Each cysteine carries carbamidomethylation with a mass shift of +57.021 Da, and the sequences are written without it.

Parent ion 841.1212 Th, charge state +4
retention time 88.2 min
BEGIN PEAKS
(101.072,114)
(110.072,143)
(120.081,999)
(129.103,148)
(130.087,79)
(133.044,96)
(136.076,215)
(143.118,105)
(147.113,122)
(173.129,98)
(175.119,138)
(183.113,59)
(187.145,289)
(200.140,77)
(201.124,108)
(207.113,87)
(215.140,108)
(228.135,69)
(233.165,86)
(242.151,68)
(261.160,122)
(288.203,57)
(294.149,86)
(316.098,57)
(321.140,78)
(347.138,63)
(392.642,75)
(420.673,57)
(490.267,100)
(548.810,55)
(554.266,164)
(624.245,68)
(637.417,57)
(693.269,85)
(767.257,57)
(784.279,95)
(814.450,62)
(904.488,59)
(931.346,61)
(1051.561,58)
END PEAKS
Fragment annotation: 120.081 is F immonium; 136.076 is Y immonium; 554.266 is y(4); 129.103 is y(1)-H2O; 147.113 is y(1); 101.072 is a(1); 490.267 is y(4)-CH4SO; 133.044 is C(cam) immonium; 784.279 is b(6); 294.149 is y(2); 130.087 is y(1)-NH3; 242.151 is QI internal; 624.245 is b(5); 931.346 is b(7); 767.257 is b(6)-NH3; 316.098 is b(3)-NH3
Candidate: QM[+15.9949]GYQCFVSFFDLRDPSQIDNNEPYM[+15.9949]K (prob. 60%)
Neutral mass: 3360.456 Da

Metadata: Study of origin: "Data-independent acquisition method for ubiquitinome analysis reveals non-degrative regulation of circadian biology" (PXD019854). The sample was obtained from Homo sapiens. Sample details: strain: U2OS; material: cells; treatment: MG132 (proteasome inhibitor); dose: 10 µM; time: 4 h; medium: DMEM with 10% fetal bovine serum; extract: diGly (K-ε-GG) antibody enrichment; fraction: pool P2. Protease: trypsin. Mass spectrometer: Q Exactive. Fragmentation method: HCD.